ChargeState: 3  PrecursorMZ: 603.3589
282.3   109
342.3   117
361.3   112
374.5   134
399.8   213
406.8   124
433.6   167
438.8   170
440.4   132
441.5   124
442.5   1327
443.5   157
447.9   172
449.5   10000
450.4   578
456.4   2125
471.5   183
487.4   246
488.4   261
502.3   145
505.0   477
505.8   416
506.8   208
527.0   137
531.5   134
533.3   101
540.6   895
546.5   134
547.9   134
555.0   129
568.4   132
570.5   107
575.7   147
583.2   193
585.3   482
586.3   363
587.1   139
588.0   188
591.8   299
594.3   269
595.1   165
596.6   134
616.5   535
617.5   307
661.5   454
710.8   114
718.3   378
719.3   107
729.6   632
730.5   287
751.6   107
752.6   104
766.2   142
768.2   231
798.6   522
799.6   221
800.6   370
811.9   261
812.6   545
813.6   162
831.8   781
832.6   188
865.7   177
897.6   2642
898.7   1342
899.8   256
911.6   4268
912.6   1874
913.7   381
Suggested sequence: VSNIRDLLPALEIVQK, 0.99
Theoretical neutral mass: 1807.0567 Da
Precursor error: -1.0 ppm
Cleavages seen: 7 of 15
Neutral mass: 1807.055 Da
Order not shown by the fragments: V1-L7, I13-Q15
Fragment annotation:
y8++ 449.5
b8 911.6
y8 897.6
b8++ 456.4
b8 13C 912.6
y8 13C 898.7
b10++ 540.6
b15++ 831.8
y6 729.6
y5 616.5
b7 798.6
b9++ 505.0
b12++ 661.5
y7 800.6
y6 13C 730.5
y4 487.4
b7 13C 799.6

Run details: The study covers Bathymodiolus thermophilus and Bathymodiolus azoricus. Conditions of this sample: material: gill tissue. Proteolysis was carried out with trypsin. Expect fragment mass errors of up to 0.5 m/z.